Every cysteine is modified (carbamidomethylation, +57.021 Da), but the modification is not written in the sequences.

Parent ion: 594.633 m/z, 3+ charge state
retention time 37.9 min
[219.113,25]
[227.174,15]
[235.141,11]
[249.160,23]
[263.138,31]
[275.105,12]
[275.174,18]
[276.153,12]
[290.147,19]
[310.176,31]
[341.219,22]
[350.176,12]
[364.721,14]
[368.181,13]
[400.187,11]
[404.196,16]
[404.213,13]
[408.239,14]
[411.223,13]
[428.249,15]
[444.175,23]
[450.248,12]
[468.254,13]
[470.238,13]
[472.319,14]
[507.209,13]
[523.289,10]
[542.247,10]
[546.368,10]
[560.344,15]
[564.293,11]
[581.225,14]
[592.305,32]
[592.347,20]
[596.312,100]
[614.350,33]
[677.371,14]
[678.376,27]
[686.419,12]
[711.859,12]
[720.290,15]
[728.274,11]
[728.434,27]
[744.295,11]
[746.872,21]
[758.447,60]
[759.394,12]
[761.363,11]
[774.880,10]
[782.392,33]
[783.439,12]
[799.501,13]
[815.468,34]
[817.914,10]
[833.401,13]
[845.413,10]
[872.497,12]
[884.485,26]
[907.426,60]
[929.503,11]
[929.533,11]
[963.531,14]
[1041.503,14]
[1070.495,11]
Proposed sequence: FAAAEGDHVTFLNVYK
Confidence in the match: very likely, 90%
Modifications: none | Intensity explained: 16% | Bond coverage: 7 of 15 | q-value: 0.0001 | Protein match: Probable pre-mRNA-splicing factor ATP-dependent RNA helicase DEAH9 (At4g18465, F4JRJ6)
Fragment ions: 219.113 = b2 | 290.147 = b3 | 310.176 = y2 | 523.289 = y4 | 746.872 = y13²⁺ | 782.392 = y14²⁺ | 783.439 = y6 | 817.914 = y15²⁺ | 884.485 = y7

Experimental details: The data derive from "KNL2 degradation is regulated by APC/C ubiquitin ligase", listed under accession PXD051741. Sample: Arabidopsis thaliana. The sample: extract: IgG bead affinity purification, in-gel tryptic digest. Peptides were produced with trypsin as the protease. Instrument: maXis.